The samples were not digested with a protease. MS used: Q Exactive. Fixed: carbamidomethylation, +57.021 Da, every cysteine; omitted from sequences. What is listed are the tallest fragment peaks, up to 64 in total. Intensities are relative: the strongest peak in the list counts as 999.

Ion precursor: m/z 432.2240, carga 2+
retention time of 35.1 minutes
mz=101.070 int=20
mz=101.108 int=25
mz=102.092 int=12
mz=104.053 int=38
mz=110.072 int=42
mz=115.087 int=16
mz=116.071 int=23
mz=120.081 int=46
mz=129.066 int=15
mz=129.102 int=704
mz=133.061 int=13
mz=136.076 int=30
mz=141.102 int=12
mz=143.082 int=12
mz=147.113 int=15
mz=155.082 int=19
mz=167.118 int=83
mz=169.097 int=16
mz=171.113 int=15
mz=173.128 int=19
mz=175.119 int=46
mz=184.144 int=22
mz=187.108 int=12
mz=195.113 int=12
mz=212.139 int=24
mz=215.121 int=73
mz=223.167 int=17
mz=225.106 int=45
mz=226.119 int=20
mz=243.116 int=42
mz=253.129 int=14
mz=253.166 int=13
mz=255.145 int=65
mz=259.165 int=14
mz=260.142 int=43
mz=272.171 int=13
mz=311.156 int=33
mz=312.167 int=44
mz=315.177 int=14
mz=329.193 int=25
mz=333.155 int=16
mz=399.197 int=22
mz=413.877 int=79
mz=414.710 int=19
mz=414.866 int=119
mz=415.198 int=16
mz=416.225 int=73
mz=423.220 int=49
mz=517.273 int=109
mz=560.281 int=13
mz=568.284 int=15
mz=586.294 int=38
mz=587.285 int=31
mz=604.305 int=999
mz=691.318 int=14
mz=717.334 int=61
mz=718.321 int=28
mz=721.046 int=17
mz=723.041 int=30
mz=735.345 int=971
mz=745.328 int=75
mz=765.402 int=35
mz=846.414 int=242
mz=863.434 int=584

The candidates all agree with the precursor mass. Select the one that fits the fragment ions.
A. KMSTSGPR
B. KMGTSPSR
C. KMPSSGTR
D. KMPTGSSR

Answer A: KMSTSGPR. In terms of matched b and y ions, the counts are 8 for A, 5 for B, 4 for C and 4 for D.

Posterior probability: 0.99
Ions assigned:
175.119 → y1 +R
272.171 → y2 +P
329.193 → y3 +G
416.225 → y4 +S
517.273 → y5 +T
604.305 → y6 +S
735.345 → y7 +M
260.142 → b2 +KM
255.145 → y2-17
312.167 → y3-17
399.197 → y4-17
586.294 → y6-18
717.334 → y7-18
718.321 → y7-17
243.116 → b2-17
101.108 → a1
423.220 → parent-18^2
155.082 → internal GP
104.053 → imm(M)